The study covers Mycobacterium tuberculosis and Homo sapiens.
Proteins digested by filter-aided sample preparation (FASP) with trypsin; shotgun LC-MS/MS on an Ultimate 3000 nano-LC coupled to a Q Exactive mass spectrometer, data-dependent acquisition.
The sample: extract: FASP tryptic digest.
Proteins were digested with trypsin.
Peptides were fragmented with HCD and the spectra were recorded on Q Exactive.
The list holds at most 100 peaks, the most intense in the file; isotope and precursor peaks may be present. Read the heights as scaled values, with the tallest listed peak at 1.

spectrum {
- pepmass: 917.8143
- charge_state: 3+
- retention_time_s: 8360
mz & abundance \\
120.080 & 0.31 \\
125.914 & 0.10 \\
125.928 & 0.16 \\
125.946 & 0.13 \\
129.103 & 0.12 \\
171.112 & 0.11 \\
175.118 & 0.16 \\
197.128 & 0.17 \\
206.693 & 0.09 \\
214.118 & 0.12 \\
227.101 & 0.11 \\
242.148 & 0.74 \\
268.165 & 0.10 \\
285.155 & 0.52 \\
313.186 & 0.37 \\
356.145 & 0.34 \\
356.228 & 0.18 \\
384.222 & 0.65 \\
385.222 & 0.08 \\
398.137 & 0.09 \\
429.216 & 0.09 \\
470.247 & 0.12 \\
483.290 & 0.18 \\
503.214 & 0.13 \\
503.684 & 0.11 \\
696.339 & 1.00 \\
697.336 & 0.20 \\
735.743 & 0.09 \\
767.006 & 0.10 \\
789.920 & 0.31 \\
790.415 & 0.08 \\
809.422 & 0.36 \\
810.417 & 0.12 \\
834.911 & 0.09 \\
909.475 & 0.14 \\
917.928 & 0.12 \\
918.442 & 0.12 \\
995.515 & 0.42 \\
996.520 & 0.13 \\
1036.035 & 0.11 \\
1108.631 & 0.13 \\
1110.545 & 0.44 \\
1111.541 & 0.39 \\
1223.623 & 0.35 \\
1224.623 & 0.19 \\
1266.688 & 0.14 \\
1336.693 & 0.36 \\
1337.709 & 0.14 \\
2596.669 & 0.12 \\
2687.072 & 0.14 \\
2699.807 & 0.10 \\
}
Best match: AAVAAVLSPEEFMVLLDSVLPESAHR
Conf.: 0.90
Alternatives: none found
Modified residues: none
Elemental formula: C123H199N31O38S
Precursor mass error: -3.7 ppm
Explained intensity: 62%
Bonds covered: 11 of 25
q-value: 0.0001
Ion assignments: 175.118 y1 +R, 470.247 y4 +SAH, 696.339 y6 +PE, 809.422 y7 +L, 995.515 y9 +SV, 1110.545 y10 +D, 1223.623 y11 +L, 242.148 b3 +AAV, 313.186 b4 +A, 384.222 b5 +A, 483.290 b6 +V, 356.228 a5, 171.112 internal AV, 227.101 internal PE, 356.145 internal PEE, 503.214 internal PEEF, 120.080 imm(F), 385.222 b5 isotope, 697.336 y6 isotope, 996.520 y9 isotope, 1111.541 y10 isotope, 1224.623 y11 isotope